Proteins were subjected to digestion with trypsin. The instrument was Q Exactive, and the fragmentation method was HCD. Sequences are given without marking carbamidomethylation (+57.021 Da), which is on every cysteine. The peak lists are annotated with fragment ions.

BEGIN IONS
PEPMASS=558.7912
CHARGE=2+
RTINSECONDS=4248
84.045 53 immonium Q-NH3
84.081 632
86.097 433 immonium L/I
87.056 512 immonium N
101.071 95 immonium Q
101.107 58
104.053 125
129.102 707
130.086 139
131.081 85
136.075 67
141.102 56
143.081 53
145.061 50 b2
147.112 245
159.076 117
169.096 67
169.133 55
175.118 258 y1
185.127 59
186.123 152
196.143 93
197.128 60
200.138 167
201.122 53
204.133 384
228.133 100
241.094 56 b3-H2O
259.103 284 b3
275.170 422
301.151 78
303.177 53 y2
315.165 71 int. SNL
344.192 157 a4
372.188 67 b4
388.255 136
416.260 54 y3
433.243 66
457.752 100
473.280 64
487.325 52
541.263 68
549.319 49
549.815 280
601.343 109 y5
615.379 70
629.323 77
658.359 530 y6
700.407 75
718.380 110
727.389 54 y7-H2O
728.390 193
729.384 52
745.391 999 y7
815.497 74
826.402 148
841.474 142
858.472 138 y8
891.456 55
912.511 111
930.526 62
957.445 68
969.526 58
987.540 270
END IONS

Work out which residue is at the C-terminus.
Arginine [R].

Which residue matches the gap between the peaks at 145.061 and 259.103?
gap=114.042; residue=asparagine (N); residue mass=114.043

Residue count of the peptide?
It contains 11 residues.

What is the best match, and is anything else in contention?
* GSNLSGGQLQR - very high
Likely interfering peptide: KGDTVQVIAGK/2 at m/z 558.32, with 147.112: y1 | 186.123: b2 | 204.133: y2 | 275.170: y3 | 301.151: b3 | 388.255: y4 | 487.325: y5 | 615.379: y6 | 629.323: b6 | 728.390: b7 | 815.497: y8 | 841.474: b8 | 912.511: b9 | 930.526: y9 | 987.540: y10